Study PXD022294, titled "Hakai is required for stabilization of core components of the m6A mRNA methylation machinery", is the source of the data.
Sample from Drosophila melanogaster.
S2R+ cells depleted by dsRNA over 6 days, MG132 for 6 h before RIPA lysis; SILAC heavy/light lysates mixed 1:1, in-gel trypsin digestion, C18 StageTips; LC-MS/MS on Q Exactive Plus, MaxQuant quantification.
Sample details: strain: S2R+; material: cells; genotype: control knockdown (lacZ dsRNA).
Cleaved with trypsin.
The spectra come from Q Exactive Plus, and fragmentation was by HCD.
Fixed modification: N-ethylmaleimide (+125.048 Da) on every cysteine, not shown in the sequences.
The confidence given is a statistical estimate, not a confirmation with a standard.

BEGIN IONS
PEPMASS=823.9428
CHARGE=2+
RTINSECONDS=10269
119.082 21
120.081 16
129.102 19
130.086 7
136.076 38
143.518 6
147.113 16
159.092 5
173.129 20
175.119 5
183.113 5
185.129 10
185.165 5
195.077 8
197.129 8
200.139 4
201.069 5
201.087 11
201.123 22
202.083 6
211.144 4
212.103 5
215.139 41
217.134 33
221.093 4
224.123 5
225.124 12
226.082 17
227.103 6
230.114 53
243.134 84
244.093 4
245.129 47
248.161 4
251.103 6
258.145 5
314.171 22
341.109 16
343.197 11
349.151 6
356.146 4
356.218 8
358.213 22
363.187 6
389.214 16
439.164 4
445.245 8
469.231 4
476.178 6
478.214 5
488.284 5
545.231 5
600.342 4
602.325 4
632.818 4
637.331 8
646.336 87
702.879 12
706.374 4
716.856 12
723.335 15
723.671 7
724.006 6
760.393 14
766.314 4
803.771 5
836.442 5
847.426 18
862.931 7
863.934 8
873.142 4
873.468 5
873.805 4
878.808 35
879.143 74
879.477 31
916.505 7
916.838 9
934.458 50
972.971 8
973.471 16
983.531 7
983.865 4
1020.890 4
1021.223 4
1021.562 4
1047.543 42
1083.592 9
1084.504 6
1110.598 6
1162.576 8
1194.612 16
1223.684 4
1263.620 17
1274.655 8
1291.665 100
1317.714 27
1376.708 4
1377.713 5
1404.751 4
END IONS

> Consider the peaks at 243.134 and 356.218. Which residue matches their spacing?
The match is leucine or isoleucine (L/I): gap 113.084, residue mass 113.084.

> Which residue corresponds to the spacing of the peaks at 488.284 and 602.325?
The difference is 114.041, which corresponds to asparagine (N), residue mass 114.043.

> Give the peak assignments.
y1+ 147.11 | y3+ 389.21 | y4+ 488.28 | y5+ 602.33 | y7+ 760.39 | y8+ 847.43 | y9+ 934.46 | y10+ 1047.54 | y11+ 1194.61 | y12+ 1291.67 | y12++ 646.34 | y13+ 1404.75 | y13++ 702.88 | b2+ 243.13 | b3+ 356.22 | b5+ 600.34 | y1-H2O+ 129.10 | y1-NH3+ 130.09 | y2-NH3+ 258.15 | y12-H2O++ 637.33 | b2-H2O+ 225.12 | a2+ 215.14 | IPF internal 358.21 | PFLS internal 445.25 | F immonium 120.08

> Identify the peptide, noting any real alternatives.
ELIPFLSSGTNVNQK [99%]
Likely co-fragmented peptide: ENDYGYSNFITWQELKDSEK [z=3] - b2+ 244.09 | y3+ 363.19 | y4+ 478.21 | y9+ 1162.58 | y10+ 1263.62 | y11+ 1376.71